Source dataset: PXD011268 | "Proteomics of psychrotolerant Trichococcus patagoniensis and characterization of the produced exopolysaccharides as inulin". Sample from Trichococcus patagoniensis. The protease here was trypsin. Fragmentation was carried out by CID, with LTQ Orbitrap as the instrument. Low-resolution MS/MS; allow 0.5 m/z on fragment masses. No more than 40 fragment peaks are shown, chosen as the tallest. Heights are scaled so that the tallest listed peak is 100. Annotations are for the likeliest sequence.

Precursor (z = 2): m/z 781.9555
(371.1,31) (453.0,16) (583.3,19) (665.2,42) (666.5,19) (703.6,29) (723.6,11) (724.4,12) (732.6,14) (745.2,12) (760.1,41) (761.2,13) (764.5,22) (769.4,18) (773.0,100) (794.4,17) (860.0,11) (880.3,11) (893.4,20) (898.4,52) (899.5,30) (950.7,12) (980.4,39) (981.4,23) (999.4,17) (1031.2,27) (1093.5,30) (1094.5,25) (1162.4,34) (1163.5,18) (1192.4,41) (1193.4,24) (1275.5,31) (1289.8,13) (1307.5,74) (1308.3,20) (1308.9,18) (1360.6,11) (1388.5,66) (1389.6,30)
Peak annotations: 665.2 -> y5; 794.4 -> y6 +E; 893.4 -> y7 +V; 980.4 -> y8 +S; 1093.5 -> y9 +L; 1192.4 -> y10 +V; 1307.5 -> y11 +D; 732.6 -> y12²⁺ +R; 371.1 -> b3 +VRD; 583.3 -> b5 +VL; 769.4 -> b7 +SV; 898.4 -> b8 +E; 999.4 -> b9 +T; 1162.4 -> b10 +Y; 1275.5 -> b11 +L; 453.0 -> b4-NH3; 880.3 -> b8-H2O; 773.0 -> p-H2O²⁺; 899.5 -> b8 13C; 1094.5 -> y9 13C; 1163.5 -> b10 13C; 1193.4 -> y10 13C
ID: VRDVLSVETYLLR [near certain, 99%]
PTMs: none; Matched intensity: 64%; Bonds covered: 11 of 12; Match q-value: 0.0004; From protein: DNA-directed RNA polymerase subunit beta' (rpoC, A0A2T5IJC0); Residues: 1038-1050; Residues whose order the peaks leave open: L12-R13